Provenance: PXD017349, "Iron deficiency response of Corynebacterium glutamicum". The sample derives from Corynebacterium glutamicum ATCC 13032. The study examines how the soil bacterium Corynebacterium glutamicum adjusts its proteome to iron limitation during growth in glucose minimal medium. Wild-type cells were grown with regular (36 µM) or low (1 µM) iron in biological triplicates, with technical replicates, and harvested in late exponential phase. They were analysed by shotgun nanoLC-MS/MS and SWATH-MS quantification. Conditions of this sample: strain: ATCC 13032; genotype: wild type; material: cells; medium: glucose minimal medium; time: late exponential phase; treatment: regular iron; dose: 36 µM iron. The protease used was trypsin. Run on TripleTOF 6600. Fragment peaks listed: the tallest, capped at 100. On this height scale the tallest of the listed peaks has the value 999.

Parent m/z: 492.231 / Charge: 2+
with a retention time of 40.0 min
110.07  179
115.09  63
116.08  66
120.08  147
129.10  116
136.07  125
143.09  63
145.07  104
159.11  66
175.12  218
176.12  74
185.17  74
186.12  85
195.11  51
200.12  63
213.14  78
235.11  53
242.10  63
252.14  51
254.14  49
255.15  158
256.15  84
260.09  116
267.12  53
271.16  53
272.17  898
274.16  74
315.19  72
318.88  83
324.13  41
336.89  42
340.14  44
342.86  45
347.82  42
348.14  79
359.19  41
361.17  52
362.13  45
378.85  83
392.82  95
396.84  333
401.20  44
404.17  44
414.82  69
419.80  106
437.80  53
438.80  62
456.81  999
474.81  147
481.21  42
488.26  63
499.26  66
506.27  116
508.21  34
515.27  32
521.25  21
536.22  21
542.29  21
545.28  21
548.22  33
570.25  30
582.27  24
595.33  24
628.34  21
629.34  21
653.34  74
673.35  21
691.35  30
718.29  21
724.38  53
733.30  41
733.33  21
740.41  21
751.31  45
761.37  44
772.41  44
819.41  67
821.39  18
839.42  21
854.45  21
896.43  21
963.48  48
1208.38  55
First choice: SGDAFFSPR
Confidence in the match: 99%
Calculated mass: 982.4508 Da
Cleavages seen: 6 of 8
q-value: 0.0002
Organism: Corynebacterium glutamicum
Neutral mass: 982.447 Da
Assigned peaks: 272.17 = y(2), 175.12 = y(1), 120.08 = F immonium, 260.09 = b(3), 506.27 = y(4), 653.34 = y(5), 488.26 = y(4)-18, 724.38 = y(6), 896.43 = y(8), 821.39 = y(7)-18